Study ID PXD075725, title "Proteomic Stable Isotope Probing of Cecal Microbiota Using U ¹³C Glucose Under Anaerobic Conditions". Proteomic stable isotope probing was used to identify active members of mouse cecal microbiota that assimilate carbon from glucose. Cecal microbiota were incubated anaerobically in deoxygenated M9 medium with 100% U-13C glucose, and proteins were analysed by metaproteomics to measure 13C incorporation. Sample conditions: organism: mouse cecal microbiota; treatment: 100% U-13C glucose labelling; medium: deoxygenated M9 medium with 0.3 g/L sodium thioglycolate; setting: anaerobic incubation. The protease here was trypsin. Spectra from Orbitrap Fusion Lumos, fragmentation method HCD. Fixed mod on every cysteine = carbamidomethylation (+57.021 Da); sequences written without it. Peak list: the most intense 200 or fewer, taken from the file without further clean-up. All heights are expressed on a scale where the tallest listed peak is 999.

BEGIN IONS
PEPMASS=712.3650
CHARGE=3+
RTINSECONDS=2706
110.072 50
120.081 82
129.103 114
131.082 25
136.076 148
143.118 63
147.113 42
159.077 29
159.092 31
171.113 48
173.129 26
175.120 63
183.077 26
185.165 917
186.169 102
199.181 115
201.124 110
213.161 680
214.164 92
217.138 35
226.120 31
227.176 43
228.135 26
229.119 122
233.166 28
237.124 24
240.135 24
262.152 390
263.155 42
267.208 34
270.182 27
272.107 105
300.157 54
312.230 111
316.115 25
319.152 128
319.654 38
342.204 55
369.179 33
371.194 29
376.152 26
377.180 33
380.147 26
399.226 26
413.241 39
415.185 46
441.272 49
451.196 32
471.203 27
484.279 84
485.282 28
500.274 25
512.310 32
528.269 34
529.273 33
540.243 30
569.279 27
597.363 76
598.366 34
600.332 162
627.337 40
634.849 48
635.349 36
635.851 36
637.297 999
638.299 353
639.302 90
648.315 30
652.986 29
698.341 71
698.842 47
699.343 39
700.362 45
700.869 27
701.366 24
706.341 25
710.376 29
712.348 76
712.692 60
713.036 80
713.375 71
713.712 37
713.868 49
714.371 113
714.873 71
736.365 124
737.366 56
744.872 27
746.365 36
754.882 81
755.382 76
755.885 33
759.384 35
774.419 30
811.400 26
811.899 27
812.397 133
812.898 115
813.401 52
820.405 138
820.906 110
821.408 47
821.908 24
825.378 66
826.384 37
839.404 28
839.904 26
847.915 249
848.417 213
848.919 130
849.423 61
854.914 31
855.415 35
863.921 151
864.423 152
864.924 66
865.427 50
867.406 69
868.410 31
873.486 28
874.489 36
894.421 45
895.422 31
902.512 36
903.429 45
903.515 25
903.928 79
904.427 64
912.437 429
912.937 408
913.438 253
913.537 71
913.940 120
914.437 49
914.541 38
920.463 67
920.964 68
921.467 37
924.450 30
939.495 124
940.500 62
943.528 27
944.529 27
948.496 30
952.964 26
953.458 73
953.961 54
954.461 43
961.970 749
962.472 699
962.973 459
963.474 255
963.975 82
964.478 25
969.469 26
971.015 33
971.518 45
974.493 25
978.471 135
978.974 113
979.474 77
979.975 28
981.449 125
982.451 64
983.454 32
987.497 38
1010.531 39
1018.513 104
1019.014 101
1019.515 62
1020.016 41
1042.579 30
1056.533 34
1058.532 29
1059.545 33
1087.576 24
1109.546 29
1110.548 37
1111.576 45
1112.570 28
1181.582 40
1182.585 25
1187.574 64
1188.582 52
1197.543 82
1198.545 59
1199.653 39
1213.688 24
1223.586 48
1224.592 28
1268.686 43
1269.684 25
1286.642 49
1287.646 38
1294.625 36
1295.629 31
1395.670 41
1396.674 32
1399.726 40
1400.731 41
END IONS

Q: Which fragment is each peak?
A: 637.297 y5, 185.165 a2, 961.970 y17²⁺, 962.472 y17²⁺+i, 213.161 b2, 962.973 y17²⁺+2i, 912.437 y16²⁺, 912.937 y16²⁺+i, 262.152 y2, 638.299 y5+i, 963.474 y17²⁺+3i, 913.438 y16²⁺+2i, 847.915 y15²⁺, 848.417 y15²⁺+i, 136.076 imm(Y), 812.397 y14²⁺, 848.919 y15²⁺+2i, 319.152 y5²⁺, 981.449 y8, 736.365 y6, 229.119 internal VE, 913.940 y16²⁺+3i, 812.898 y14²⁺+i, 312.230 b3, 201.124 internal VE-CO, 1018.513 y18²⁺, 186.169 a2+i, 1019.014 y18²⁺+i, 214.164 b2+i, 639.302 y5+2i, 754.882 y13²⁺, 903.928 y16-NH3²⁺, 755.382 y13²⁺+i, 953.458 y17-NH3²⁺, 698.341 y12²⁺, 867.406 y7, 982.451 y8+i, 904.427 y16-NH3²⁺+i, 175.120 y1, 1019.515 y18²⁺+2i, 849.423 y15²⁺+3i, 737.366 y6+i, 300.157 internal VEA, 953.961 y17-NH3²⁺+i, 813.401 y14²⁺+2i, 441.272 b4, 1223.586 y10, 634.849 b12²⁺, 698.842 y12²⁺+i, 415.185 internal VEAD, 700.362 b13²⁺, 903.429 y16-H2O²⁺, 1268.686 b12, 954.461 y17-NH3²⁺+2i, 263.155 y2+i, 1395.670 y12, 1020.016 y18²⁺+3i, 1400.731 b13+i, 1399.726 b13, 627.337 b6, 413.241 internal LVEA, 699.343 y12²⁺+2i, 319.654 y5²⁺+i, 1110.548 y9+i, 635.349 b12²⁺+i, 1294.625 y11, 635.851 b12²⁺+2i, 746.365 y13-NH3²⁺, 377.180 y3, 755.885 y13²⁺+2i, 512.310 b5, 983.454 y8+2i, 1396.674 y12+i, 1295.629 y11+i, 868.410 y7+i, 540.243 y4, 1109.546 y9, 1224.592 y10+i, 839.404 y15-NH3²⁺, 700.869 b13²⁺+i, 952.964 y17-H2O²⁺, 376.152 internal PYD, 839.904 y15-NH3²⁺+i, 1269.684 b12+i, 316.115 internal EAD, 701.366 b13²⁺+2i

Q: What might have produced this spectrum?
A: VLVEADITANKNMVPYDSR
Match confidence: confident, 99%
Likely interfering peptide: LIDGTVFDSSVDR [z=2] - 227.176 b2, 342.204 b3, 399.226 b4, 500.274 b5, 825.378 y7, 924.450 y8, 1197.543 y11